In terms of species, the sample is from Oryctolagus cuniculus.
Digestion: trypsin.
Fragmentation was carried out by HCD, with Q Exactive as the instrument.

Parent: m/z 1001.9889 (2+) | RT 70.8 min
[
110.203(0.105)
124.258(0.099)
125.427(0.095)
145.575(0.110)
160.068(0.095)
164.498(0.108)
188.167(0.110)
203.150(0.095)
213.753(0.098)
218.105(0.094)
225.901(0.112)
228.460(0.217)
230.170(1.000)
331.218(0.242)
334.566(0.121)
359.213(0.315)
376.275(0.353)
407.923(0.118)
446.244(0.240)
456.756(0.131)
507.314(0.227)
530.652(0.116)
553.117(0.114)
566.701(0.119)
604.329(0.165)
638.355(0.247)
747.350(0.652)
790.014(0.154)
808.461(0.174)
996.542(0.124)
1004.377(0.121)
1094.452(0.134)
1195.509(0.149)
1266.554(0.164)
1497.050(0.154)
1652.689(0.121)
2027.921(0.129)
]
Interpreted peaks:
mz,ion
376.275,y1+ +K[TMT6plex]
507.314,y2+ +M
638.355,y3+ +M
808.461,y5+ +AV
996.542,y7+ +ST
359.213,b1+ +[TMT6plex]-E
446.244,b2+ +S
747.350,b4+ +WD
1094.452,b7+ +MES
1195.509,b8+ +T
1266.554,b9+ +A
331.218,a1+
604.329,a3+
230.170,tag ion
Suggested sequence: [TMT6plex]-ESWDMESTAVMMK[TMT6plex] (99%)
Modified residues: a TMT 6/10/11-plex tag on the N-terminus and a TMT 6/10/11-plex tag on K13 | Chemical formula: C80[13C]8H141N17[15N]2O27S3 | Monoisotopic mass: 2001.9616 Da | Precursor mass error: +0.8 ppm | Share of listed intensity explained: 60% | Cleavages seen: 10 of 12 | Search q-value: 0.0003 | Protein: Microtubule-associated protein (MAP4, A0A5F9CXY5) | Taxon: Oryctolagus cuniculus | Observed mass: 2001.963 Da | Stretches of unproven order: W3-D4, M5-E6